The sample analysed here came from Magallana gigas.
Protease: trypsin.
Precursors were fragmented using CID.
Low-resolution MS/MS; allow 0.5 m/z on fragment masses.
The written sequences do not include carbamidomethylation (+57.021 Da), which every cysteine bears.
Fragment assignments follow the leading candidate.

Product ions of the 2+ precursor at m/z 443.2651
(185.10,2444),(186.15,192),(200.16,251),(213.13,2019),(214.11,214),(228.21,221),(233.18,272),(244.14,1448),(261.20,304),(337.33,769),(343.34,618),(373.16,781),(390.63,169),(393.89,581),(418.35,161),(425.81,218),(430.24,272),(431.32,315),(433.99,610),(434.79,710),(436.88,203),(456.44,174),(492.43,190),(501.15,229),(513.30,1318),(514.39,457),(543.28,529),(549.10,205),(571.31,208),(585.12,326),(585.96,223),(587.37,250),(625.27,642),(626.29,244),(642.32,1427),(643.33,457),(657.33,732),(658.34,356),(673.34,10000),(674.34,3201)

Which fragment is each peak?
244.14 (y2), 343.34 (y3), 513.30 (y5), 673.34 (y6), 213.13 (b2), 373.16 (b3), 430.24 (b4), 543.28 (b5), 642.32 (b6), 185.10 (a2), 514.39 (y5 13C), 643.33 (b6 13C), 674.34 (y6 13C)

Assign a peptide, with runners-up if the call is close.
* VICGLVPK [99%]

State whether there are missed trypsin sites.
There are none.

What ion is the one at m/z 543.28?
Peak m/z 543.28 -> b5: the first 5 residues (VICGL), charge 1+.

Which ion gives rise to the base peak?
The peak at m/z 673.34 is assigned to y6, which represents the last 6 residues (CGLVPK), charge 1+.